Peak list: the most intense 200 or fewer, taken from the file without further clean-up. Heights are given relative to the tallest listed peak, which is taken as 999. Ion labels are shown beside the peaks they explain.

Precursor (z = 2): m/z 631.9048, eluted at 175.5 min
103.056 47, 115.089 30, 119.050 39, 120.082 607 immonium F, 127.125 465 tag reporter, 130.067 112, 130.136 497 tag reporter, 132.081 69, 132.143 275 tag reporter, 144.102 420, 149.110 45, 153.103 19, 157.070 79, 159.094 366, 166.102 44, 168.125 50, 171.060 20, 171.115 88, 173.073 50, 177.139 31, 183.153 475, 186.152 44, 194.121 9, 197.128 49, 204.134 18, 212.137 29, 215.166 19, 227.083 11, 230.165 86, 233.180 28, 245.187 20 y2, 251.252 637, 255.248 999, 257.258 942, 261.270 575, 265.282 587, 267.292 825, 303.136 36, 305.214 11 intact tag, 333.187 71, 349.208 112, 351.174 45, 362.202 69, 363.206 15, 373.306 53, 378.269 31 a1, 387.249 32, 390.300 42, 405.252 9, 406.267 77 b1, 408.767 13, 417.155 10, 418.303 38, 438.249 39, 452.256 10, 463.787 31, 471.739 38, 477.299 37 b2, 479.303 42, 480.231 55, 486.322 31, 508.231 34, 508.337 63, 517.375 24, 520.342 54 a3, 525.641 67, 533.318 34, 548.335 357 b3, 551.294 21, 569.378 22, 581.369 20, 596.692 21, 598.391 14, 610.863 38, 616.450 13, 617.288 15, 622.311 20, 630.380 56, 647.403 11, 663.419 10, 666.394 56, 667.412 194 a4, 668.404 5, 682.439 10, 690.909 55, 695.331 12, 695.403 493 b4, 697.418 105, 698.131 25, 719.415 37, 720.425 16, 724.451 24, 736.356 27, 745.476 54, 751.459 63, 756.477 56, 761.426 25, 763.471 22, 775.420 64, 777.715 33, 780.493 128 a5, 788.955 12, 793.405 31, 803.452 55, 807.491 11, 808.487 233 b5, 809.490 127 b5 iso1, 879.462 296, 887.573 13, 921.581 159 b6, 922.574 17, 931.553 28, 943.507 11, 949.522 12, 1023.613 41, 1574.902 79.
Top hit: [TMTpro]-TAAFLLPIL - likely, 70%
Precursor neutral mass: 1261.795 Da

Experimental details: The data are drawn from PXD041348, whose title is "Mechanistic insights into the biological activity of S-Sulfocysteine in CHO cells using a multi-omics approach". The specimen is from Cricetulus griseus. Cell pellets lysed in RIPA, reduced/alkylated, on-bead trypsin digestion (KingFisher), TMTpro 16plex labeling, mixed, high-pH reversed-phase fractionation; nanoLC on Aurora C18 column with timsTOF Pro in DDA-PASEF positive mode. Recorded for this sample: run type: fraction series; strain: CHO-K1 GS; material: cells; extract: tryptic peptides, high pH reversed-phase fraction; fraction: fraction 4. The proteins had been digested by trypsin. Acquired on timsTOF Pro.